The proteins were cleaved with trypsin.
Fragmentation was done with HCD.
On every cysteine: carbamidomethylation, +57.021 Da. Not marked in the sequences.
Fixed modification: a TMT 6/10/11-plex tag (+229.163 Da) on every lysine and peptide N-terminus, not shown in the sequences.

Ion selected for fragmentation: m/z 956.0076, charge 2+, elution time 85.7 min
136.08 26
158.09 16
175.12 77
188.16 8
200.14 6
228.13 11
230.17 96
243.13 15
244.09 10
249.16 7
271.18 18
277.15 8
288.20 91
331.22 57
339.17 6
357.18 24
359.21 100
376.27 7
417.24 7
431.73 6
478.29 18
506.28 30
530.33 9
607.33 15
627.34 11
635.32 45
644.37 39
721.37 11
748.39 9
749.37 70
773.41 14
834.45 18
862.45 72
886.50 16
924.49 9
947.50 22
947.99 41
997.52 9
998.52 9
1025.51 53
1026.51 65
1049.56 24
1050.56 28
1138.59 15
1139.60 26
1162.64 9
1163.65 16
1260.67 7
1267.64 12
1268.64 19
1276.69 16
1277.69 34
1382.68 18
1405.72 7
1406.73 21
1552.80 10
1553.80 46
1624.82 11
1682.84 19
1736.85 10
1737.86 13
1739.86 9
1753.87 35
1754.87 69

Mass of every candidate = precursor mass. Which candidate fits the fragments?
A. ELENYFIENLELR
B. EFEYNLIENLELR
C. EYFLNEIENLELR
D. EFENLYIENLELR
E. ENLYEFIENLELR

Option D, EFENLYIENLELR. Number of matched b and y ions: 12 for A, 16 for B, 12 for C, 20 for D and 12 for E.

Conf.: confident, 99%
Annotation: 359.21 (b1); 230.17 (whole tag); 288.20 (y2); 175.12 (y1); 862.45 (b5); 749.37 (b4); 1026.51 (b6 isotope); 331.22 (a1); 1025.51 (b6); 635.32 (b3); 947.99 (prec-17^2 isotope); 644.37 (y5); 506.28 (b2); 1050.56 (y8 isotope); 136.08 (immonium Y); 357.18 (internal ENL); 1049.56 (y8); 947.50 (prec-17^2); 834.45 (a5); 271.18 (y2-17); 478.29 (a2); 886.50 (y7); 1276.69 (y10); 158.09 (y1-17); 607.33 (a3); 243.13 (internal IE); 1138.59 (b7); 773.41 (y6); 1267.64 (b8); 627.34 (y5-17); 228.13 (internal NL); 721.37 (a4); 244.09 (internal EN); 1552.80 (y12); 998.52 (a6 isotope); 1162.64 (y9); 997.52 (a6); 530.33 (y4); 277.15 (internal LY); 1405.72 (y11); 417.24 (y3); 249.16 (internal LY-28); 339.17 (internal ENL-18); 200.14 (internal NL-28)